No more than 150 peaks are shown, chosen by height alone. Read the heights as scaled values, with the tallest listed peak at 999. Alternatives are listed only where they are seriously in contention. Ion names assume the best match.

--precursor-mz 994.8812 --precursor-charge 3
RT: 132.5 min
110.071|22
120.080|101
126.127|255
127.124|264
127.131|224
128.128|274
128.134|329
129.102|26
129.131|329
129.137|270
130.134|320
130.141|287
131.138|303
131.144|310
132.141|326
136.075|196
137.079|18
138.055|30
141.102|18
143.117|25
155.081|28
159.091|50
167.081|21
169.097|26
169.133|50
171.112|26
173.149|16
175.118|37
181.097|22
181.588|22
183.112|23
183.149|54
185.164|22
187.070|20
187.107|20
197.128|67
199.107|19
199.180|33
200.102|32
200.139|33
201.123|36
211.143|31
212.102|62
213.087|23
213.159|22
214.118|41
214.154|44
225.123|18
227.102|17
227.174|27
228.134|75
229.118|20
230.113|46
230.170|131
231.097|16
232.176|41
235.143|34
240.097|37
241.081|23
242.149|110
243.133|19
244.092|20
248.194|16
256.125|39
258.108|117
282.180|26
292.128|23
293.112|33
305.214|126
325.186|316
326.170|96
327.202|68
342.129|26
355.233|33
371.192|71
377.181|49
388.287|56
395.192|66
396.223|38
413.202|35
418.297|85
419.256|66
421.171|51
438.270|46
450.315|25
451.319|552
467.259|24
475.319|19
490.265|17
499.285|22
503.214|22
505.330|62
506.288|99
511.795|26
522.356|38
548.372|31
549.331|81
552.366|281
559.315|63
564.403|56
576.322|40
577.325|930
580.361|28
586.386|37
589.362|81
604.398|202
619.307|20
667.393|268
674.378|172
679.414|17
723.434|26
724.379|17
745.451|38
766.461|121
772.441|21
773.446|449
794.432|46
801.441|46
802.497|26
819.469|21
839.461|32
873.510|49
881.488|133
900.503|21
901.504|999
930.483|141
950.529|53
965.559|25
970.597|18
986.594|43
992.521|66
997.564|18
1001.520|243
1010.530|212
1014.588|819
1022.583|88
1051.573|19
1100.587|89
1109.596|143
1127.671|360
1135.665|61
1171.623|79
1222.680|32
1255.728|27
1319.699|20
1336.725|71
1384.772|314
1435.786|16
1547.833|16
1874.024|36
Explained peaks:
y1	451.319
y2	552.366
y3	667.393
y4	766.461
y5	881.488
y6	1010.530
y7	1109.596
y8	1222.680
y9	1336.725
y10	1435.786
b1	419.256
b2	506.288
b3	577.325
b4	674.378
b5	773.446
b6	901.504
b7	1014.588
b8	1127.671
b9	1255.728
b10	1384.772
b11	1547.833
b14	1874.024
y6-H2O	992.521
y9-NH3	1319.699
b3-H2O	559.315
b7-NH3	997.564
a3	549.331
a5	745.451
a6	873.510
a7	986.594
int. AP-CO	141.102
int. AP	169.097
int. PV-CO	169.133
int. LV-CO	185.164
int. PV	197.128
int. IL-CO	199.180
int. VQ-CO	200.139
int. VE-CO	201.123
int. LV	213.159
int. VN	214.118
int. QI-CO	214.154
int. IL	227.174
int. VQ	228.134
int. VE	229.118
int. QE-CO	230.113
int. QE-H2O	240.097
int. QI	242.149
int. QE	258.108
int. EY	293.112
int. PVQ	325.186
int. VNL	327.202
int. QIL	355.233
int. LQE	371.192
int. YVN	377.181
int. APVQ	396.223
int. QEY	421.171
int. PVQI	438.270
int. YVNL	490.265
int. PVQILQ	679.414
Y immonium	136.075
tag ion	305.214
reporter ion	126.127
reporter ion	127.124
reporter ion	127.131
reporter ion	128.128
reporter ion	128.134
reporter ion	129.131
reporter ion	129.137
reporter ion	130.134
reporter ion	130.141
reporter ion	131.138
reporter ion	131.144
reporter ion	132.141
Y immonium isotope	137.079
Proposed sequence: [+304.2071]-NSAPVQILQEYVNLVEDVDTK[+304.2071], probability 99%
Molecular formula: C120[13C]14H218N28[15N]4O43
Monoisotopic mass: 2981.6207 Da
Error: +0.4 ppm
Measured neutral mass: 2981.622 Da

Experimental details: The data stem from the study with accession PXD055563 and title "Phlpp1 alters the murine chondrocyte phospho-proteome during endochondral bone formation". The sample under study is from Mus musculus. Recorded for this sample: material: chondrocytes; extract: total protein (unenriched); fraction: 04. Digested with trypsin. Mass spectrometer: Orbitrap Fusion Lumos.